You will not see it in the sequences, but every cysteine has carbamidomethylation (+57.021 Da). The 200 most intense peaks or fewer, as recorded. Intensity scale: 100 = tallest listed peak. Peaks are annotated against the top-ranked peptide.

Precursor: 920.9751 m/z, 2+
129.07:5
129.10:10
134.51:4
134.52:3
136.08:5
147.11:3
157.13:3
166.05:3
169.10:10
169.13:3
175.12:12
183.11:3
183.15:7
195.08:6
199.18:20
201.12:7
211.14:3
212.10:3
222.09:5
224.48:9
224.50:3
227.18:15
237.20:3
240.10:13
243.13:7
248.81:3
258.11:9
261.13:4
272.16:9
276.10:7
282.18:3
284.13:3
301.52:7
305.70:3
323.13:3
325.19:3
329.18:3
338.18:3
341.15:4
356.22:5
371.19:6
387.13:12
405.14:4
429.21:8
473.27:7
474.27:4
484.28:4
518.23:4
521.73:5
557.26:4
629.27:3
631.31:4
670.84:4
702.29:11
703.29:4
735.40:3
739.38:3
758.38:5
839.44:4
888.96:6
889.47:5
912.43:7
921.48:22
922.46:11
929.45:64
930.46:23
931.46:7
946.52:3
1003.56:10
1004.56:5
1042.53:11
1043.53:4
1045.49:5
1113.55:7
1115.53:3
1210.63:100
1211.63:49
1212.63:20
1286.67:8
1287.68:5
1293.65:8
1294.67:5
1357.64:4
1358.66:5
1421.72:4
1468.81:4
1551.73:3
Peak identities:
y(1) +R 175.12
y(2) +Y 338.18
y(6) 929.45
y(7) +I 1042.53
y(8) +A 1113.55
y(9) +P 1210.63
y(10) +M(ox) 1357.64
b(2) +LL 227.18
b(3) +E 356.22
b(4) +Q 484.28
b(5) +M(ox) 631.31
y(4)-NH3 702.29
y(6)-NH3 912.43
y(11)-CH4SO 1421.72
b(7)-CH4SO 735.40
a(2) 199.18
int PA 169.10
int IP-CO 183.15
int IP 211.14
int EQ-H2O 240.10
int LE 243.13
int EQ 258.11
int QM(ox) 276.10
int PAI 282.18
int LEQ 371.19
int EQM(ox)-H2O 387.13
int EQM(ox) 405.14
int PLW(diox) 429.21
int LEQM(ox) 518.23
immonium Y 136.08
y(4)-NH3 M+1 703.29
y(6) M+1 930.46
y(6) M+2 931.46
y(7) M+1 1043.53
y(9) M+1 1211.63
y(9) M+2 1212.63
First choice: LLEQM(ox)PAIPLW(diox)YYR (0.85); alternatively another sequence or form (0.15)
Chemical formula: C87H129N19O23S | Precursor mass error: +6.9 ppm | Bonds covered: 9 of 13 | Observed mass: 1839.936 Da | Order taken from the database: P9-Y12

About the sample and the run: The sample was sourced from Streptomyces peucetius subsp. caesius. Proteolysis was carried out with trypsin. Fragmentation by HCD; spectra measured on Q Exactive HF.